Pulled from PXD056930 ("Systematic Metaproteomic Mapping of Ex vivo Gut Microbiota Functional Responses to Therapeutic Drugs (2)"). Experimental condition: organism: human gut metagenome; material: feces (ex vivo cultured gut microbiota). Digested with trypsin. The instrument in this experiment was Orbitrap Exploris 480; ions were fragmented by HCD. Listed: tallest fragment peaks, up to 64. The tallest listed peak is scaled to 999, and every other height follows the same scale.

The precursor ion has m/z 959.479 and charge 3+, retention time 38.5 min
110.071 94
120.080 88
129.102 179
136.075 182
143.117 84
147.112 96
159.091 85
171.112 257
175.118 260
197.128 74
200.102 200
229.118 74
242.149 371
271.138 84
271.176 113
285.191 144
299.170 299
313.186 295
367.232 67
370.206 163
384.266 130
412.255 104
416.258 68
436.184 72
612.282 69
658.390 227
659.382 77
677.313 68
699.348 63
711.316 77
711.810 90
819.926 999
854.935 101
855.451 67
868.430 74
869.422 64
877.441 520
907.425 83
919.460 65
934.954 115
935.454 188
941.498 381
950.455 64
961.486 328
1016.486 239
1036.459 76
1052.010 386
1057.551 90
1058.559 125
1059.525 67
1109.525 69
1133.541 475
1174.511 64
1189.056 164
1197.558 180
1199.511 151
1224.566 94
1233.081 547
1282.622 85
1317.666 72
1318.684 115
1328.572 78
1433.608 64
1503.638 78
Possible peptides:
#1 IGAAVAQYAYDN(+0.98)GLAGNERPADLEAAVR | 0.98
Modified residues: deamidation on N12
Elemental formula: C124H194N36O43
Calculated mass: 2875.4100 Da
Share of listed intensity explained: 69%
Bonds covered: 16 of 27
Residues whose order the peaks leave open: I1-G2, G13-A15, G16-R19, P20-D22, L23-E24, A25-V27
Matched peaks:
mz,ion
175.12,y1 +R
416.26,y4 +AAV
658.39,y6 +LE
941.50,y9 +PAD
699.35,y13(2+)
819.93,y16(2+) +GLA
877.44,y17(2+) +N(+0.98)
934.95,y18(2+) +D
1016.49,y19(2+) +Y
1052.01,y20(2+) +A
1133.54,y21(2+) +Y
1197.56,y22(2+) +Q
1233.08,y23(2+) +A
1282.62,y24(2+) +V
171.11,b2 +IG
242.15,b3 +A
313.19,b4 +A
412.26,b5 +V
868.43,y17-H2O(2+)
1189.06,y22-NH3(2+)
1224.57,y23-NH3(2+)
143.12,a2
285.19,a4
200.10,internal AQ
229.12,internal DL
299.17,internal VAQ
370.21,internal AVAQ
136.08,Y immonium
935.45,y18(2+) isotope